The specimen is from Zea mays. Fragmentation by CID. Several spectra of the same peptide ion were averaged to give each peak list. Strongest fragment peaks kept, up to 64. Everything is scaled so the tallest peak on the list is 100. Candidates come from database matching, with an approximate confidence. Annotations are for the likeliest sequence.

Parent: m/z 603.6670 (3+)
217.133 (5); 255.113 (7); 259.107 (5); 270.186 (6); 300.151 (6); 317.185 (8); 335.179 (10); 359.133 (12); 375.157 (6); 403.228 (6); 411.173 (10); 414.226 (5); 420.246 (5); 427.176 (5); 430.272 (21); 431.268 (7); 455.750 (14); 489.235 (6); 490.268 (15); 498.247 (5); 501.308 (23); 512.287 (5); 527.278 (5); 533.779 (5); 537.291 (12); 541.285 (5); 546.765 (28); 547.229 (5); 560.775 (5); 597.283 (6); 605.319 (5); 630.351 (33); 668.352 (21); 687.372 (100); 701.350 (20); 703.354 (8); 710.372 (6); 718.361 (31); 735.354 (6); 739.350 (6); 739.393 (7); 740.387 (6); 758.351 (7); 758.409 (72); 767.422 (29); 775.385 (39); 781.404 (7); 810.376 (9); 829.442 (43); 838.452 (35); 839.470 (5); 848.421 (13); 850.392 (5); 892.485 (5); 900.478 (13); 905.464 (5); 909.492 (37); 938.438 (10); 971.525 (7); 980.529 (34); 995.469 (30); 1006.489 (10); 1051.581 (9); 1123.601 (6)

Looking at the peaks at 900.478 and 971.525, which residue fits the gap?
Between the peaks lies a gap of 71.047, matching alanine (A), for which the residue mass is 71.037.

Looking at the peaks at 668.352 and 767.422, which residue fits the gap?
Observed 99.070, residue mass 99.068, matched to valine (V).

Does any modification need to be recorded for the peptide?
No reportable modification.

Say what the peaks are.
[(317.19, "y3"), (430.27, "y4"), (501.31, "y5"), (630.35, "y6"), (687.37, "y7"), (758.41, "y8"), (829.44, "y9"), (900.48, "y10"), (971.53, "y11"), (668.35, "b6"), (767.42, "b7"), (838.45, "b8"), (909.49, "b9"), (980.53, "b10"), (335.18, "y7-H2O^2+"), (740.39, "y8-H2O"), (1123.60, "y13-H2O"), (775.39, "y17-H2O^2+"), (300.15, "int. EAV"), (427.18, "int. PEEA"), (597.28, "int. PEEAVA"), (431.27, "y4 13C"), (839.47, "b8 13C")]

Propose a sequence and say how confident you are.
1) KLPEEAVAAAAAGEAIAAR 99%

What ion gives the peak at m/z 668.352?
That peak, m/z 668.352, is b6: the first 6 residues (KLPEEA), charge 1+.